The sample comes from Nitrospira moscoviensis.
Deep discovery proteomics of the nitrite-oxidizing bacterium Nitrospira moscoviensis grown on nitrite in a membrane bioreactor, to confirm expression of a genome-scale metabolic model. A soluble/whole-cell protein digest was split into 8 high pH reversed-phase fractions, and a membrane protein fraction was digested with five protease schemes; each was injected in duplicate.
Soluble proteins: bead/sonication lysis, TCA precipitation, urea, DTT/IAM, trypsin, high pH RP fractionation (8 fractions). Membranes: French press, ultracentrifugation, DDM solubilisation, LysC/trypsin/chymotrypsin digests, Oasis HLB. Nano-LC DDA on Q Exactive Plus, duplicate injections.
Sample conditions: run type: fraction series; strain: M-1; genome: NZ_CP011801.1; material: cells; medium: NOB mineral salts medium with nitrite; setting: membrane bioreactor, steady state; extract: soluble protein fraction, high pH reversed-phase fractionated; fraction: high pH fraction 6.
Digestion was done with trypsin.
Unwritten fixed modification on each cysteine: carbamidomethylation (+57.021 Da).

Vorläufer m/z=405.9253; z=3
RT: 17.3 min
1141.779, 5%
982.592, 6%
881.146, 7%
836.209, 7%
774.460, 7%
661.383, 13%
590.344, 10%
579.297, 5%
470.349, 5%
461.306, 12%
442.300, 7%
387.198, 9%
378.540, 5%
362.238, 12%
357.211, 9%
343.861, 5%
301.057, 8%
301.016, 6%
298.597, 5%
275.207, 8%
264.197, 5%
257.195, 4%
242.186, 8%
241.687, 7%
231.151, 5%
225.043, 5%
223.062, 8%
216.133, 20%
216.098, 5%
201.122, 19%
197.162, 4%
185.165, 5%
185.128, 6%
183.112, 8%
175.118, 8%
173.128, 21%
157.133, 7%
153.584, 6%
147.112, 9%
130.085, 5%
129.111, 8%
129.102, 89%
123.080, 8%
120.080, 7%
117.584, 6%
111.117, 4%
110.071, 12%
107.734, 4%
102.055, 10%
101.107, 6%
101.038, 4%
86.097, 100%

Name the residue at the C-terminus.
K, lysine.

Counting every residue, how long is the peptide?
A total of 11 residues.

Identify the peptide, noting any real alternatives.
IKTVIAEVSKK (prob. 99%)

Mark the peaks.
y1 (147.112), y2 (275.207), y3 (362.238), y4 (461.306), y5 (590.344), y6 (661.383), b2 (242.186), b4 (442.300), y1-H2O (129.102), y1-NH3 (130.085), y2-H2O (257.195), imm(L/I) (86.097), imm(K) (101.107), imm(E) (102.055)

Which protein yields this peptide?
Large ribosomal subunit protein uL29 (rpmC, A0A0K2GAK8), residues 55 to 65.

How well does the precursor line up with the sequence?
m/z (calc) = 405.9272; error = -4.7 ppm.